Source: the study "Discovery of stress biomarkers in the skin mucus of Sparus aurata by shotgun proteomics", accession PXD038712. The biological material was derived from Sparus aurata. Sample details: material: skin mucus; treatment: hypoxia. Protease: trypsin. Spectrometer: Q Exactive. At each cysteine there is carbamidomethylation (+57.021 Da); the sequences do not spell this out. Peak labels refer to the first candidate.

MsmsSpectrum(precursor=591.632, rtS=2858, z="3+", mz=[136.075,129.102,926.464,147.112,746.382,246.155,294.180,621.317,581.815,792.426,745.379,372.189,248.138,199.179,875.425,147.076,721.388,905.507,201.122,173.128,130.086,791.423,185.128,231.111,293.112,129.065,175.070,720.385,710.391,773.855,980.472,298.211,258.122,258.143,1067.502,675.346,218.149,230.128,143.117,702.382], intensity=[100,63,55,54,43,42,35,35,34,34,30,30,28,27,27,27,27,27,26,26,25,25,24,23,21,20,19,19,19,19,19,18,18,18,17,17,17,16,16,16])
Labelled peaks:
m/z 129.102: y1-H2O
m/z 130.086: y1-NH3
m/z 147.076: a2
m/z 147.112: y1
m/z 175.070: b2
m/z 710.391: y6
m/z 926.464: y8
First choice: SSQGLSSTVSELQANHK
How sure: 90%
Modifications: none; Matched intensity: 23%; Bonds covered: 4 of 16; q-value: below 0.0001; From protein: Golgin A4 (GOLGA4, A0A671YR02); Precursor neutral mass: 1771.874 Da; Order not shown by the fragments: Q3-V9, S10-E11, L12-H16